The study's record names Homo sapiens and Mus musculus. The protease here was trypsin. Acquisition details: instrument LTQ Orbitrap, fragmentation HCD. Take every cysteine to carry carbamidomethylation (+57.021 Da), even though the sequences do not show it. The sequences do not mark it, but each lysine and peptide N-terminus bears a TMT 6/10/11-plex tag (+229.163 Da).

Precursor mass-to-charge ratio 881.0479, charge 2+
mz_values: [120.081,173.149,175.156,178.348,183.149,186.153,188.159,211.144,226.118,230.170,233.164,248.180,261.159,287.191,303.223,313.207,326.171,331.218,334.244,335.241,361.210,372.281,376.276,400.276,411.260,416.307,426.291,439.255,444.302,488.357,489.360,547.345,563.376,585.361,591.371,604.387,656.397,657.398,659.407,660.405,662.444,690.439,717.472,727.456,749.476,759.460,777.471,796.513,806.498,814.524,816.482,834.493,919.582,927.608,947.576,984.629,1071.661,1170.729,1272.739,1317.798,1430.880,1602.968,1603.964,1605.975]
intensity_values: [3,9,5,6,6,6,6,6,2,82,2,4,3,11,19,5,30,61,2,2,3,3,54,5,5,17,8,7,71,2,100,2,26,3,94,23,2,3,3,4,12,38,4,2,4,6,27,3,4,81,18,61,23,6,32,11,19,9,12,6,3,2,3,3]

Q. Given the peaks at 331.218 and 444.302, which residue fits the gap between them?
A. The residue matching the gap of 113.084 is leucine or isoleucine (L/I), residue mass 113.084.

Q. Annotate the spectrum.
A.
| m/z | ion |
|---|---|
| 120.081 | immonium F |
| 183.149 | int(LP-CO) |
| 211.144 | int(LP) |
| 230.170 | tag ion |
| 233.164 | int(LF-CO) |
| 261.159 | int(LF) |
| 303.223 | a1+ |
| 326.171 | int(PLD) |
| 331.218 | b1+ |
| 376.276 | y1+ |
| 416.307 | a2+ |
| 426.291 | b2-H2O+ |
| 439.255 | int(LPLD) |
| 444.302 | b2+ |
| 489.360 | y2+ |
| 563.376 | a3+ |
| 591.371 | b3+ |
| 604.387 | y3+ |
| 659.407 | y10++ |
| 662.444 | a4+ |
| 690.439 | b4+ |
| 717.472 | y4+ |
| 749.476 | a5+ |
| 759.460 | b5-H2O+ |
| 777.471 | b5+ |
| 796.513 | y5-H2O+ |
| 806.498 | a6+ |
| 814.524 | y5+ |
| 816.482 | b6-H2O+ |
| 834.493 | b6+ |
| 919.582 | a7+ |
| 927.608 | y6+ |
| 947.576 | b7+ |
| 984.629 | y7+ |
| 1071.661 | y8+ |
| 1170.729 | y9+ |
| 1272.739 | b10+ |
| 1317.798 | y10+ |
| 1430.880 | y11+ |

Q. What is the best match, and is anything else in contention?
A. TLFVSGLPLDIK, probability 99%

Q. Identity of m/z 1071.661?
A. You are looking at y8+ at m/z 1071.661, which corresponds to the last 8 residues (SGLPLDIK), charge 1+.

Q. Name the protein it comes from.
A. RNA-binding protein with multiple splicing (RBPMS, Q93062, Homo sapiens), residues 25 to 36; number of other genes with the same peptide: 1.

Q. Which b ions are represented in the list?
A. b1, b2, b3, b4, b5, b6, b7 and b10.

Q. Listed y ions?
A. y1, y2, y3, y4, y5, y6, y7, y8, y9, y10 and y11.